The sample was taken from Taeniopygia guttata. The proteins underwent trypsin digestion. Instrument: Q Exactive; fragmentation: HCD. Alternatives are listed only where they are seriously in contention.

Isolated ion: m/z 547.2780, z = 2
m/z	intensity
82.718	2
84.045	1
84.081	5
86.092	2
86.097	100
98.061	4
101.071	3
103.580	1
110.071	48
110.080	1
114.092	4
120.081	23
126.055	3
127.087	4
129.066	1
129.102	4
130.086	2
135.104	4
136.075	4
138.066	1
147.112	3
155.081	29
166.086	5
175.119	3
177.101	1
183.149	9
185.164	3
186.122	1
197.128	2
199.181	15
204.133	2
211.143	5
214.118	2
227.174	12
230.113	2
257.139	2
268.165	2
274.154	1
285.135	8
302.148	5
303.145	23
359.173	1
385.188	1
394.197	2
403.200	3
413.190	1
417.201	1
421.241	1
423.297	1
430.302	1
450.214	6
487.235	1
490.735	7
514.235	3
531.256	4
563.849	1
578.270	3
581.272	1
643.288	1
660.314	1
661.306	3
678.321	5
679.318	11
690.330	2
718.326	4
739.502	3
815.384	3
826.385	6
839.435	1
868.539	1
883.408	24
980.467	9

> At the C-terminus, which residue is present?
F, that is, phenylalanine.

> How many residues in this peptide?
Peptide length = 9 residues.

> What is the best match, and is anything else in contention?
IPGFTQFHF 0.99

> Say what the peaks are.
Imm-Q-NH3: 84.045
Imm-L/I: 86.097
Imm-Q: 101.071
Imm-H: 110.071
Imm-F: 120.081
int. PG-CO: 127.087
int. PG: 155.081
y1+: 166.086
a2+: 183.149
b2+: 211.143
int. TQ: 230.113
b3+: 268.165
y2-H2O+: 285.135
int. PGF: 302.148
y2+: 303.145
int. PGFT: 403.200
int. QFH: 413.190
y3+: 450.214
y8++: 490.735
int. PGFTQ: 531.256
y4+: 578.270
y5-H2O+: 661.306
int. PGFTQF: 678.321
y5+: 679.318
y6+: 826.385
y7+: 883.408
y8+: 980.467

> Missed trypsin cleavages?
None.